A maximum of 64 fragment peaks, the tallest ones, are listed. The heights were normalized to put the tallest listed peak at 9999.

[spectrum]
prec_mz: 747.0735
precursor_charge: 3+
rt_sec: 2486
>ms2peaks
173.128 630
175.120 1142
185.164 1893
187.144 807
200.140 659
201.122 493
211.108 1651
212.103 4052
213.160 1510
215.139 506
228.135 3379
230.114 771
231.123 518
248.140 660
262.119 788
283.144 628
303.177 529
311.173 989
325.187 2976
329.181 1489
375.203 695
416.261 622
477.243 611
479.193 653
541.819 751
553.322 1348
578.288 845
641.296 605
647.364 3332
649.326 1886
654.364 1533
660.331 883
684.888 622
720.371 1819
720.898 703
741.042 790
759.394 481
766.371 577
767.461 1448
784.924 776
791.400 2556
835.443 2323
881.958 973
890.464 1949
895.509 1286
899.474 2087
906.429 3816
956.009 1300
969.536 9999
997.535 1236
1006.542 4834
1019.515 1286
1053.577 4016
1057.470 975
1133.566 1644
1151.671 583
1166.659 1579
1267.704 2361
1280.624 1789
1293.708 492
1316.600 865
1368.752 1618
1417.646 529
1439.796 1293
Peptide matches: {"VQTLQTEATTLSAQLTHLQR": "almost certain"}
PTMs: none
Molecular formula: C95H163N29O33
Calculated mass: 2238.1968 Da
Matched intensity: 50%
Cleavages seen: 17 of 19
Neutral mass: 2238.199 Da
Order taken from the database: V1-Q2, S12-A13
Annotated peaks: 1006.542 [y18^2]; 212.103 [int. QT-H2O]; 1053.577 [y9]; 228.135 [b2]; 1267.704 [y11]; 835.443 [y15^2]; 899.474 [y16^2]; 890.464 [y16-H2O^2]; 211.108 [b2-NH3]; 1368.752 [y12]; 1166.659 [y10]; 654.364 [y5]; 329.181 [b3]; 767.461 [y6]; 553.322 [y4]; 956.009 [y17^2]; 1439.796 [y13]; 895.509 [y7]; 997.535 [y18-H2O^2]; 175.120 [y1]; 311.173 [b3-H2O]; 187.144 [int. TL-CO]; 784.924 [y14^2]; 230.114 [int. QT]; 200.140 [a2]; 173.128 [int. LS-CO]; 684.888 [y12^2]; 416.261 [y3]; 303.177 [y2]; 215.139 [int. TL]; 201.122 [int. LS]

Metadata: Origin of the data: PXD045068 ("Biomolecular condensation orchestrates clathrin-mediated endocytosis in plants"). This sample is of Arabidopsis thaliana origin. Conditions of this sample: strain: PSB-D; material: cell suspension culture. Digestion: trypsin. Instrument | Q Exactive.